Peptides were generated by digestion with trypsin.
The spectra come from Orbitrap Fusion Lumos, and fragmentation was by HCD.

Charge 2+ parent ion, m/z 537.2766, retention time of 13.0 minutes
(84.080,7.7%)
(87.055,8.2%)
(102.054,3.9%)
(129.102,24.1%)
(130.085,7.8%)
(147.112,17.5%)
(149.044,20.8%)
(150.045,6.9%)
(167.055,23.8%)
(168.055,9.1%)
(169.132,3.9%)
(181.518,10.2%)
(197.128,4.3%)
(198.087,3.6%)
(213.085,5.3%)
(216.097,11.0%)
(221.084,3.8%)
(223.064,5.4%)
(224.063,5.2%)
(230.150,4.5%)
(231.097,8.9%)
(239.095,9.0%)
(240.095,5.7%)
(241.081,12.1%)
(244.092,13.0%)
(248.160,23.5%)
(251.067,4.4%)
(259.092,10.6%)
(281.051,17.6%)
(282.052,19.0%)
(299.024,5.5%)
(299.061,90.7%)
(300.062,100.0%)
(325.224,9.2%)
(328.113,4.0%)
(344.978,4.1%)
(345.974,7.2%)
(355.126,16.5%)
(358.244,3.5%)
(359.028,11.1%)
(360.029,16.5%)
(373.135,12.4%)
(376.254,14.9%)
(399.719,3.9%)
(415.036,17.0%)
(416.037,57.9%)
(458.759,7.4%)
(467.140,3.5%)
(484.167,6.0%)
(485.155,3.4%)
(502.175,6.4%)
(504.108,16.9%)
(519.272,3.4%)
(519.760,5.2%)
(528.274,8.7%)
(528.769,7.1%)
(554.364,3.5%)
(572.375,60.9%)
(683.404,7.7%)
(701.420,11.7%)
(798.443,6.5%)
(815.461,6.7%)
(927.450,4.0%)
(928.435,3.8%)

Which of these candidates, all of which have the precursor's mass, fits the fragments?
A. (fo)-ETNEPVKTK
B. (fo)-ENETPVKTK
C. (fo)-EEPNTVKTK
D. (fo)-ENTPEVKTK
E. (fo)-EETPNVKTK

Select A ((fo)-ETNEPVKTK). How many b and y ions does each candidate match? 11 for A, 7 for B, 5 for C, 7 for D and 5 for E.

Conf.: 0.85
Interpreted peaks: 147.112 = y1 +K; 248.160 = y2 +T; 376.254 = y3 +K; 572.375 = y5 +PV; 701.420 = y6 +E; 815.461 = y7 +N; 458.759 = y8++ +T; 259.092 = b2 +(fo)-ET; 373.135 = b3 +N; 502.175 = b4 +E; 927.450 = b8; 129.102 = y1-H2O; 130.085 = y1-NH3; 230.150 = y2-H2O; 358.244 = y3-H2O; 554.364 = y5-H2O; 683.404 = y6-H2O; 798.443 = y7-NH3; 399.719 = y7-NH3++; 241.081 = b2-H2O; 355.126 = b3-H2O; 484.167 = b4-H2O; 485.155 = b4-NH3; 231.097 = a2; 528.274 = p-H2O++; 528.769 = p-NH3++; 325.224 = int PVK; 84.080 = imm(K-NH3); 87.055 = imm(N); 102.054 = imm(E)